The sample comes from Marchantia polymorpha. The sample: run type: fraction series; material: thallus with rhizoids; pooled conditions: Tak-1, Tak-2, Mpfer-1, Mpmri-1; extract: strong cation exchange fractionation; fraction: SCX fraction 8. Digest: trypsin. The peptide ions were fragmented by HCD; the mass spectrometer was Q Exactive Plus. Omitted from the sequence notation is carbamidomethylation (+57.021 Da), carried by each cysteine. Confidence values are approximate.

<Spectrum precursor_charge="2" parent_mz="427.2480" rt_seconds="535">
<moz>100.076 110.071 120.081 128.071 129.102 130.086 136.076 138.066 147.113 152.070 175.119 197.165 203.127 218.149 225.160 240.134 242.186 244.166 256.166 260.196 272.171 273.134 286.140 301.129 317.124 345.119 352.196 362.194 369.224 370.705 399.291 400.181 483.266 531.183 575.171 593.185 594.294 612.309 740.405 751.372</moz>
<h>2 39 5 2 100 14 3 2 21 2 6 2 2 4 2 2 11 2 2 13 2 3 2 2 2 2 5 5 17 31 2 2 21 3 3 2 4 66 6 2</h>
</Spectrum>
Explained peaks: y1 175.12; b2-NH3 225.16; b2 242.19; y2 272.17; y3-NH3 352.20; y6-NH3++ 362.19; y3 369.22; y6++ 370.71; y4 483.27; y5-H2O 594.29; y5 612.31; y6 740.41
Suggested sequence: LKENPPR
Certainty: very strong, 99%
Mods: none; Mass error: -0.4 ppm; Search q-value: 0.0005; Measured neutral mass: 852.481 Da; Order not fixed by the main ion series: none